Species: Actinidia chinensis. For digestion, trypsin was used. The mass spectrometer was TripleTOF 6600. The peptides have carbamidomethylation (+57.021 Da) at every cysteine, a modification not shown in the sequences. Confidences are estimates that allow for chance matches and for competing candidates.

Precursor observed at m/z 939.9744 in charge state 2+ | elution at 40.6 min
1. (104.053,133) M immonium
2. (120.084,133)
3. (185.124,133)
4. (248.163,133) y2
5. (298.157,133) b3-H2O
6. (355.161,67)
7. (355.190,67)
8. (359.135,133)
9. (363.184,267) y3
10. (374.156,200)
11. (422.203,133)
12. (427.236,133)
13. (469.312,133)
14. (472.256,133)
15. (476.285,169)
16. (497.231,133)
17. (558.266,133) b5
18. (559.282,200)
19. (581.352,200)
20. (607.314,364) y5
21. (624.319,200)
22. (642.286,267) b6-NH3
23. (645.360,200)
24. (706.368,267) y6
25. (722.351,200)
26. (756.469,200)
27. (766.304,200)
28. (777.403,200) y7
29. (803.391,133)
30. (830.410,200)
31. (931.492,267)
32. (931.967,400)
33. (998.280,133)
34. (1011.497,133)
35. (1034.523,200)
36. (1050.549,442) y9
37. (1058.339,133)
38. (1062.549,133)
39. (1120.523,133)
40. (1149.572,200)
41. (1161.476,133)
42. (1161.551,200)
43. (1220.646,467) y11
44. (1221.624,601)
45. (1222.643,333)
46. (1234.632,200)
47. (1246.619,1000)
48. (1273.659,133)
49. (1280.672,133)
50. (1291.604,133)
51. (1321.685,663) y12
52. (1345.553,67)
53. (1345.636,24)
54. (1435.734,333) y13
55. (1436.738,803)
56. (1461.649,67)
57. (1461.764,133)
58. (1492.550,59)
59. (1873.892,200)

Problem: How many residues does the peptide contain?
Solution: Residue count: 17.

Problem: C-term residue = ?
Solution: K (lysine).

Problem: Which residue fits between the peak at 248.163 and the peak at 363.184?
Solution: A gap of 115.021 fits aspartate (D), residue mass 115.027.

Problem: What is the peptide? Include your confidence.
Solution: IAMQNTGILCAVMLDTK
Assignment confidence: confident
Other possibilities: none close

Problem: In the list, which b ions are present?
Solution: b5.

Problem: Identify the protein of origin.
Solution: Pyruvate kinase (CEY00_Acc28271, A0A2R6PGH2), residues 70 to 86.

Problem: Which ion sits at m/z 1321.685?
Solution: The ion at m/z 1321.685 is y12, corresponding to the last 12 residues (TGILCAVMLDTK), charge 1+.